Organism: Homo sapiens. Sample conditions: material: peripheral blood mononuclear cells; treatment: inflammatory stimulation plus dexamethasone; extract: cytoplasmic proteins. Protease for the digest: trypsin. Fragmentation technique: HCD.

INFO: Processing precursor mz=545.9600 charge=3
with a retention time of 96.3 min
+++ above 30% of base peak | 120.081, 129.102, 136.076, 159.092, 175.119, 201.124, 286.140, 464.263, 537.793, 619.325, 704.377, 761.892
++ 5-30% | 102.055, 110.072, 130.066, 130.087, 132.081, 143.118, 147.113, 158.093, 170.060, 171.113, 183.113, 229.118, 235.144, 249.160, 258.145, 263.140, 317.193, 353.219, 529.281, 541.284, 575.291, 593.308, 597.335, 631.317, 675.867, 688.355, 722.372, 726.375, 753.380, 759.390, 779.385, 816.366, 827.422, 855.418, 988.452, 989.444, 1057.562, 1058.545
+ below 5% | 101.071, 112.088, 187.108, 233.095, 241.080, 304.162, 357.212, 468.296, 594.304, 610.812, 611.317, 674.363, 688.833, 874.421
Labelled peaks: 175.119 y1, 575.291 y5, 674.363 y6, 537.793 y9^2+, 619.325 y10^2+, 675.867 y11^2+, 704.377 y12^2+, 761.892 y13^2+, 229.118 b2, 286.140 b3, 158.093 y1-NH3, 1057.562 y9-NH3, 529.281 y9-NH3^2+, 610.812 y10-NH3^2+, 753.380 y13-NH3^2+, 722.372 b13-H2O^2+, 201.124 a2, 258.145 a3, 143.118 internal GL-CO, 171.113 internal GL, 101.071 immonium Q, 112.088 immonium R-NH3, 120.081 immonium F, 136.076 immonium Y, 611.317 y10-NH3^2+ isotope
Best match: LN[Deamidated]GLYPFRVNSAQR
Confidence: 99%
Molecular formula: C73H114N22O21
Theoretical neutral mass: 1634.8529 Da
Mass error: +3.2 ppm
Matched intensity: 58%
Bonds covered: 8 of 13
Protein: Plasminogen activator inhibitor 2 (SERPINB2, P05120)
Species: Homo sapiens